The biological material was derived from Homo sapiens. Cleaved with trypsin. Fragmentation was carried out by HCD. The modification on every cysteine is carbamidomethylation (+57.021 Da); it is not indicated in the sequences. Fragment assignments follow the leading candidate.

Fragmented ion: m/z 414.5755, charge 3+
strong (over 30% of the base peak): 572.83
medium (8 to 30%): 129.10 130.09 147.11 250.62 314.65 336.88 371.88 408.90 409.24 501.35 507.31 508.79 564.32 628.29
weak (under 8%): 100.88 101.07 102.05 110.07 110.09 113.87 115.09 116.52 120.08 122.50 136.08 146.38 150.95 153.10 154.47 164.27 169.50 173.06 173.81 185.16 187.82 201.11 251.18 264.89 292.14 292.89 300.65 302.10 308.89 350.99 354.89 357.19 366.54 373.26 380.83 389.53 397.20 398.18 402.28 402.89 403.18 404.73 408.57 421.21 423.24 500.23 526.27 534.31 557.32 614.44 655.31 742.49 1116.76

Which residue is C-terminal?
Lysine, written K.

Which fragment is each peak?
{"101.07": "imm(Q)", "129.10": "y1-H2O", "130.09": "y1-NH3", "147.11": "y1", "201.11": "a2", "250.62": "b4++", "251.18": "y4++", "314.65": "b5++", "402.28": "y3", "403.18": "MRD internal", "408.57": "prec-H2O+++", "408.90": "prec-NH3+++", "409.24": "prec-NH3+++ isotope", "500.23": "b4", "501.35": "y4", "507.31": "y8++", "564.32": "y9-NH3++", "572.83": "y9++", "614.44": "y5", "628.29": "b5", "742.49": "y6"}

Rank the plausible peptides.
1. PMRDQIVRVK - 0.99

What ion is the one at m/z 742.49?
m/z 742.49: y6, the last 6 residues (QIVRVK), charge 1+.

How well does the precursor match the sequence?
Calc. m/z 414.5764, error -2.2 ppm.

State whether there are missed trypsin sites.
2 skipped, after R3 and R8.